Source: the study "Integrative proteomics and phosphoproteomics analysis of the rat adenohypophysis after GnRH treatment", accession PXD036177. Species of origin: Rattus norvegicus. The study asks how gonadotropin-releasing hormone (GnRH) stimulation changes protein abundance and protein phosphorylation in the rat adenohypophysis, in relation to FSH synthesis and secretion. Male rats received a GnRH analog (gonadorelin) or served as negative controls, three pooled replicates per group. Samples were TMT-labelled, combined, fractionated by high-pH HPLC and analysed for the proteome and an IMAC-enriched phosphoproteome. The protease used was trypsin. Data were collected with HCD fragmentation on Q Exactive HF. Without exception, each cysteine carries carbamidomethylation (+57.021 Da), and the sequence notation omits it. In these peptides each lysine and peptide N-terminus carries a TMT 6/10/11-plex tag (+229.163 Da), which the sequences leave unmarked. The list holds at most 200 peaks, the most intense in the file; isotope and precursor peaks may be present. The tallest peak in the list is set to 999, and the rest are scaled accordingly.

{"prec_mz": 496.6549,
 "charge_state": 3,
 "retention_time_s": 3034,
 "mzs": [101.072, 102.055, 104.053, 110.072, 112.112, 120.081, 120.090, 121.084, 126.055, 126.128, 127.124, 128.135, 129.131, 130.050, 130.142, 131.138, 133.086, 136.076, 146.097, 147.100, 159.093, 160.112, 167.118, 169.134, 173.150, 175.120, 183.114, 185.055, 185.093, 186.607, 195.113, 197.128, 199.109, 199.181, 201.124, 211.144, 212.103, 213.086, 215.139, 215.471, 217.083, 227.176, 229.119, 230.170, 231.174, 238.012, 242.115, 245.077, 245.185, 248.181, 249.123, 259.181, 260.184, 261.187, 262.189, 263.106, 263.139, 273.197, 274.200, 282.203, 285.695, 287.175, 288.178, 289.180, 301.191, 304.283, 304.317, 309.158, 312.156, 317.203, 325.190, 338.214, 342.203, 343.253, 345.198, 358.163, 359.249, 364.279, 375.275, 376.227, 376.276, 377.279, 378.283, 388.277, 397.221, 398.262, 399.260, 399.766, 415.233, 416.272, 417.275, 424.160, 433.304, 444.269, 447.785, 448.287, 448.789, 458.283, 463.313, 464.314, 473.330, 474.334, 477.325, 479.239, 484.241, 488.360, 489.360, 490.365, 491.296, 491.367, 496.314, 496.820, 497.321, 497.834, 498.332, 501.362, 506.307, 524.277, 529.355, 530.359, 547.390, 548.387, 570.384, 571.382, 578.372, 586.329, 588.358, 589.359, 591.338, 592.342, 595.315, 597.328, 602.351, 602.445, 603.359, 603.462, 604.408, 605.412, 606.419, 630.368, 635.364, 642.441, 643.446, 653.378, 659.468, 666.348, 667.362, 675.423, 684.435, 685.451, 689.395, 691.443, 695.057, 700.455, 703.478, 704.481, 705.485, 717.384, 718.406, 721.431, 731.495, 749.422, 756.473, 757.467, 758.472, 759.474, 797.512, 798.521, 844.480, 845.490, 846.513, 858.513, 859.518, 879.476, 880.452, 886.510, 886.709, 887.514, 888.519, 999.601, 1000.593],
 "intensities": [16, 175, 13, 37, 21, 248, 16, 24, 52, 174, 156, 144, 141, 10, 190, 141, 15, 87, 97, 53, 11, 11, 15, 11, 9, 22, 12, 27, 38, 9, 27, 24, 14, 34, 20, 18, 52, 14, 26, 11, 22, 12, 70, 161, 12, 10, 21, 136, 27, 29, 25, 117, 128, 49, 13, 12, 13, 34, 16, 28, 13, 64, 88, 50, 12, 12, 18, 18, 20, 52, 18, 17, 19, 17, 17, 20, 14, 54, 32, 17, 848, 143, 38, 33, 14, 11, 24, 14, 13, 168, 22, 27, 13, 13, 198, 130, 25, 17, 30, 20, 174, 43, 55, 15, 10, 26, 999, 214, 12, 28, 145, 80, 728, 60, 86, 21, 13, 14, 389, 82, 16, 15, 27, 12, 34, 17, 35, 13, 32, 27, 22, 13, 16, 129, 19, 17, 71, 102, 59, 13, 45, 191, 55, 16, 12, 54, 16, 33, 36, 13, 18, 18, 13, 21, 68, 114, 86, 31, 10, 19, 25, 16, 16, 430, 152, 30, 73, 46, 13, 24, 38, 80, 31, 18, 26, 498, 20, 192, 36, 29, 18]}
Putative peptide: SVLLDEILK
P(correct): 99%
Other candidates: none found
PTMs: only the fixed ones | Explained intensity: 55% | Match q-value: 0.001 | Protein match: WD repeat-containing protein 35 (Wdr35, A6N6J5) | Position in protein: 634-642 | Precursor neutral mass: 1486.943 Da | Order taken from the database: none
Identified fragments: 376.28: y1, 489.36: y2, 245.19: y2 2+, 602.45: y3, 731.50: y4, 846.51: y5, 317.20: b1, 416.27: b2, 529.36: b3, 642.44: b4, 757.47: b5, 886.51: b6, 999.60: b7, 359.25: y1-NH3, 398.26: b2-H2O, 388.28: a2, 501.36: a3, 858.51: a6, 199.18: int LL-CO, 201.12: int LD-CO, 217.08: int DE-CO, 227.18: int LL, 229.12: int LD, 245.08: int DE, 342.20: int LLD, 358.16: int LDE, 102.06: E immonium, 230.17: whole tag, 126.13: reporter, 127.12: reporter, 128.14: reporter, 129.13: reporter, 130.14: reporter, 131.14: reporter, 231.17: whole tag isotope, 377.28: y1 isotope, 378.28: y1 2nd isotope, 417.28: b2 isotope, 490.37: y2 isotope, 491.37: y2 2nd isotope, 530.36: b3 isotope, 643.45: b4 isotope, 758.47: b5 isotope, 759.47: b5 2nd isotope, 859.52: a6 isotope, 887.51: b6 isotope, 888.52: b6 2nd isotope